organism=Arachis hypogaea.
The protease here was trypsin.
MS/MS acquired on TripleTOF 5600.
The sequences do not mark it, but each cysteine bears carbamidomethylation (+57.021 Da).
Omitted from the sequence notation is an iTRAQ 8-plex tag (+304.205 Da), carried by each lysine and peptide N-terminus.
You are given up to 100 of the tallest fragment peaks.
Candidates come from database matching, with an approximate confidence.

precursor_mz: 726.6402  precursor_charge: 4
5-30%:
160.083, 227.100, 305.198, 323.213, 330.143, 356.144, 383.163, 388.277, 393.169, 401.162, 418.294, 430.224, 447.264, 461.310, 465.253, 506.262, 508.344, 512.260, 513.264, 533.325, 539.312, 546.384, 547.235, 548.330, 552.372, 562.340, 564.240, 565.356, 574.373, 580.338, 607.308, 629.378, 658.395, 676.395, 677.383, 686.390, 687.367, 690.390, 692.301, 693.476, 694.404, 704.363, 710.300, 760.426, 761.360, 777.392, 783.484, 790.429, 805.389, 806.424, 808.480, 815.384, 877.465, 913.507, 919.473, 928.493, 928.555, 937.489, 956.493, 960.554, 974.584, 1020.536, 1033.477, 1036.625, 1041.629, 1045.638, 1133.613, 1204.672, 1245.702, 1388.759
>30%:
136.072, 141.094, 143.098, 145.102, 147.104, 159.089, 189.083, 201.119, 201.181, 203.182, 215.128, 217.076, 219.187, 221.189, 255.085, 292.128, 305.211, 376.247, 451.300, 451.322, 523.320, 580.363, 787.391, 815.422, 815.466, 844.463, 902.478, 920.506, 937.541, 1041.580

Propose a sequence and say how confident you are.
{"AFYELLSQSSLNVLNPEENK": "99%"}

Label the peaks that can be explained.
451.322 y1 +K; 565.356 y2 +N; 694.404 y3 +E; 920.506 y5 +PE; 376.247 b1 +A; 523.320 b2 +F; 686.390 b3 +Y; 815.422 b4 +E; 928.493 b5 +L; 1041.580 b6 +L; 548.330 y2-NH3; 676.395 y3-H2O; 677.383 y3-NH3; 806.424 y4-NH3; 902.478 y5-H2O; 658.395 a3; 356.144 internal-PEE; 305.211 intact tag

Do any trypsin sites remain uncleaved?
Missed sites: 0.

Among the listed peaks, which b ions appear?
b1, b2, b3, b4, b5 and b6.